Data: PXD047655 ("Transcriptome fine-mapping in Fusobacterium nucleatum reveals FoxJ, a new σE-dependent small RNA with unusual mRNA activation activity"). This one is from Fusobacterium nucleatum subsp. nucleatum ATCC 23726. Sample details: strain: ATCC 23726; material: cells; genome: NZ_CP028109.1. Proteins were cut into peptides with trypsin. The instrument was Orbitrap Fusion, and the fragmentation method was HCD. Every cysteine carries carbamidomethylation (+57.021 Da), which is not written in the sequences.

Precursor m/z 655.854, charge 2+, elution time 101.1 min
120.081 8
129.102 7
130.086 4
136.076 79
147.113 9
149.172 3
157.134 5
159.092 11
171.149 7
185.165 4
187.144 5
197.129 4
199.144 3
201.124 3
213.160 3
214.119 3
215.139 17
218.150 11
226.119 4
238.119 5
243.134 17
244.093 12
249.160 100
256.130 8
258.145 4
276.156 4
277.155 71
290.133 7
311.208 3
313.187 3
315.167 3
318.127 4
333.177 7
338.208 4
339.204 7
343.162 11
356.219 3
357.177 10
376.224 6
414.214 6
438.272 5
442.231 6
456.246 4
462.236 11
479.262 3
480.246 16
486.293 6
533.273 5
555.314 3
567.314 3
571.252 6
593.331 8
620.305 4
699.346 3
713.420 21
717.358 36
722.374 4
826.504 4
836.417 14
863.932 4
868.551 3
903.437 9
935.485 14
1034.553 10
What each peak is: {"120.081": "imm(F)", "129.102": "y1-H2O", "130.086": "y1-NH3", "136.076": "imm(Y)", "147.113": "y1", "171.149": "int(VV-CO)", "185.165": "int(LV-CO)", "199.144": "int(VV)", "201.124": "y2-NH3", "213.160": "int(LV)", "215.139": "int(EI-CO)", "218.150": "y2", "243.134": "int(EI)", "249.160": "a2", "277.155": "b2", "315.167": "y3-NH3", "376.224": "b3", "462.236": "y4-NH3", "479.262": "y4", "836.417": "y7", "935.485": "y8", "1034.553": "y9"}
Proposed peptide: YLVVDEIFNAK, probability 0.99
Chemical formula: C62H95N13O18; Bonds covered: 6 of 10; Precursor neutral mass: 1309.693 Da